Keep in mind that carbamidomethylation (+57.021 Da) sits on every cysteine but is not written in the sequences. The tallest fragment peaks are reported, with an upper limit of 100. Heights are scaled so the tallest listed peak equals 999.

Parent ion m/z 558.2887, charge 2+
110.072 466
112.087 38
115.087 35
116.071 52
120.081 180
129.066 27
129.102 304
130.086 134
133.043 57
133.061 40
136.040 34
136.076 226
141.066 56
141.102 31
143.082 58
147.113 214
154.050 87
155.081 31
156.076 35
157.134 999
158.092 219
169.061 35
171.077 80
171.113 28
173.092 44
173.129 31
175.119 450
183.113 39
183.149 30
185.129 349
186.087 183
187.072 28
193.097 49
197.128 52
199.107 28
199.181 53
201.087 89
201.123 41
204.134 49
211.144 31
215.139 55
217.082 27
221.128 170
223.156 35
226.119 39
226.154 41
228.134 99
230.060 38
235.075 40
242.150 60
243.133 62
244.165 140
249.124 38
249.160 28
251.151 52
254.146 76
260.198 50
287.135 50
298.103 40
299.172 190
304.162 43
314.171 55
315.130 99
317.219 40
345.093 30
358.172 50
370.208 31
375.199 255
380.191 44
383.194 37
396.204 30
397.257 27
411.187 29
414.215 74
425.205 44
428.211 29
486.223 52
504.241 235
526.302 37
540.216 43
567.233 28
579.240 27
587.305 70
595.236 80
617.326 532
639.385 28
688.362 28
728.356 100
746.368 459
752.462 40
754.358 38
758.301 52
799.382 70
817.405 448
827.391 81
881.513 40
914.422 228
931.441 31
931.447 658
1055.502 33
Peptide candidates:
- ALNAELEAER (prob. 99%)
Calculated monoisotopic mass: 1114.5619 Da
Explained intensity: 57%
Observed mass: 1114.563 Da
Annotation: 112.087 imm(R-NH3) | 157.134 a2 | 158.092 y1-NH3 | 173.092 int(AE-CO) | 175.119 y1 | 185.129 b2 | 186.087 int(NA) | 201.087 int(AE) | 215.139 int(EL-CO) | 228.134 int(LN) | 243.133 int(EL) | 287.135 y2-NH3 | 299.172 b3 | 304.162 y2 | 314.171 int(AEL) | 315.130 int(NAE) | 358.172 y3-NH3 | 370.208 b4 | 375.199 y3 | 428.211 int(LNAE) | 504.241 y4 | 617.326 y5 | 728.356 y6-H2O | 746.368 y6 | 817.405 y7 | 914.422 y8-NH3 | 931.447 y8

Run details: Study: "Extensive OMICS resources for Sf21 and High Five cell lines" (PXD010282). Organisms in this study: Spodoptera frugiperda and Trichoplusia ni. The digestion used trypsin. Charge deconvolution was applied to those fragments whose charge was readable.